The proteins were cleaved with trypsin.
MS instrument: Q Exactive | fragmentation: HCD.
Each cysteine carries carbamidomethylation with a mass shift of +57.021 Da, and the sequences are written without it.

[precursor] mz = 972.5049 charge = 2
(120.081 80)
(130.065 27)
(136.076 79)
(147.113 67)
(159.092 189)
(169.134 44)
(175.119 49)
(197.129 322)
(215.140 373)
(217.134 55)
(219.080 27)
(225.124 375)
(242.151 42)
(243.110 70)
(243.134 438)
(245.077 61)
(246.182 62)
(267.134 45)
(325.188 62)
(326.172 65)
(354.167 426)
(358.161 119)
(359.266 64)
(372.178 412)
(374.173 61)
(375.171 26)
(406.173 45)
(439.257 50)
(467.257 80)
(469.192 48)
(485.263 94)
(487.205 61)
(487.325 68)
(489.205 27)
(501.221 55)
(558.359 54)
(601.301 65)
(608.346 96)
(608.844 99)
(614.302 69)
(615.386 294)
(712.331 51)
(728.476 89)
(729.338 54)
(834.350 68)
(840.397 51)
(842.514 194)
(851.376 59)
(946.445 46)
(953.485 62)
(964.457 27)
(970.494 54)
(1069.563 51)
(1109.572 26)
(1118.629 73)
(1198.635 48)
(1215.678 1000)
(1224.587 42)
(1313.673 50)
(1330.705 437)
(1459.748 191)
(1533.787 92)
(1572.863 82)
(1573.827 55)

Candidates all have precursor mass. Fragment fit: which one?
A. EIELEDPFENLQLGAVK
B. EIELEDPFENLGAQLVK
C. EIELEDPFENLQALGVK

Option B: EIELEDPFENLGAQLVK. Looking at matched b and y ions, we get 16 for A, 18 for B and 16 for C.

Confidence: 0.99
Identified fragments:
| m/z | ion |
|---|---|
| 120.081 | immonium F |
| 147.113 | y1 |
| 215.140 | a2 |
| 225.124 | b2-H2O |
| 242.151 | int QL |
| 243.134 | b2 |
| 245.077 | int ED |
| 246.182 | y2 |
| 354.167 | b3-H2O |
| 358.161 | int LED |
| 359.266 | y3 |
| 372.178 | b3 |
| 374.173 | int PFE |
| 467.257 | b4-H2O |
| 485.263 | b4 |
| 487.205 | int ELED |
| 487.325 | y4 |
| 558.359 | y5 |
| 601.301 | int PFENL |
| 608.346 | y11++ |
| 608.844 | y11++ isotope |
| 614.302 | b5 |
| 615.386 | y6 |
| 728.476 | y7 |
| 729.338 | b6 |
| 842.514 | y8 |
| 1118.629 | y10 |
| 1198.635 | y11-NH3 |
| 1215.678 | y11 |
| 1313.673 | y12-NH3 |
| 1330.705 | y12 |
| 1459.748 | y13 |